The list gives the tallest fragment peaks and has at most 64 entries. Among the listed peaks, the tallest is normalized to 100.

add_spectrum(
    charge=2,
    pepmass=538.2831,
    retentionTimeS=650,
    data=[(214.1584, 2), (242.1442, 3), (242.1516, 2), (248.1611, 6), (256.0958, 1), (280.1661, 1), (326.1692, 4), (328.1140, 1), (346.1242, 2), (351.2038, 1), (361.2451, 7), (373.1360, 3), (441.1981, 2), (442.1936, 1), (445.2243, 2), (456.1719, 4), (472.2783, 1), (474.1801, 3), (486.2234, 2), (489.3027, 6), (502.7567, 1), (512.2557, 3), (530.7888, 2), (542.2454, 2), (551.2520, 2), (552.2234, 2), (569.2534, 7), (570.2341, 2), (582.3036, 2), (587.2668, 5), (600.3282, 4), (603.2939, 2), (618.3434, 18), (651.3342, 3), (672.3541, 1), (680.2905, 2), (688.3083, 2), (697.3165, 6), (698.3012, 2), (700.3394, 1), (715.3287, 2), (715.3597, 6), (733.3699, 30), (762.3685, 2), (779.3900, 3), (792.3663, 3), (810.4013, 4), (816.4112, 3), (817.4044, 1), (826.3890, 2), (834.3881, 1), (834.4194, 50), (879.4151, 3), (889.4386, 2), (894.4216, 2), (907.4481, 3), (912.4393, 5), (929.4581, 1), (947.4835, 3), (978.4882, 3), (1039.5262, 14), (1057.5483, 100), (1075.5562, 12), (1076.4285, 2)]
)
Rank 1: QLTDEQLTK
How sure: confident
Other candidates: none
PTMs: none
Formula: C45H78N12O18
Explained intensity: 53%
Bond coverage: 7 of 8
Protein: Small ribosomal subunit protein uS13 (rpsM, B2UNG5)
Precursor neutral mass: 1074.552 Da
Peptide ends: one end was not made by the enzyme
Assigned peaks: 834.4194 y7; 733.3699 y6; 618.3434 y5; 1075.5562 precursor; 569.2534 b5-H2O; 361.2451 y3; 489.3027 y4; 697.3165 b6-H2O; 248.1611 y2; 715.3597 y6-H2O; 587.2668 b5; 912.4393 b8-NH3; 810.4013 b7-H2O; 600.3282 y5-H2O; 326.1692 b3-NH3; 373.1360 int. DEQ; 816.4112 y7-H2O; 474.1801 int. TDEQ; 441.1981 b4-NH3; 486.2234 int. DEQL; 570.2341 b5-NH3; 715.3287 b6; 346.1242 int. TDE; 698.3012 b6-NH3; 214.1584 a2; 242.1516 b2; 817.4044 y7-NH3; 328.1140 int. TDE-H2O; 929.4581 b8; 472.2783 y4-NH3

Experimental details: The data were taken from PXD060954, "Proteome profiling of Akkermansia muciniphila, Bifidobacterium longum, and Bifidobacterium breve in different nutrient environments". Species of origin: Akkermansia muciniphila ATCC BAA-835. The sample: strain: ATCC BAA-835; treatment: monoculture; medium: BHI base medium; material: cell pellet; time: 24 h. Enzyme used for proteolysis: trypsin. MS/MS acquired on timsTOF Pro.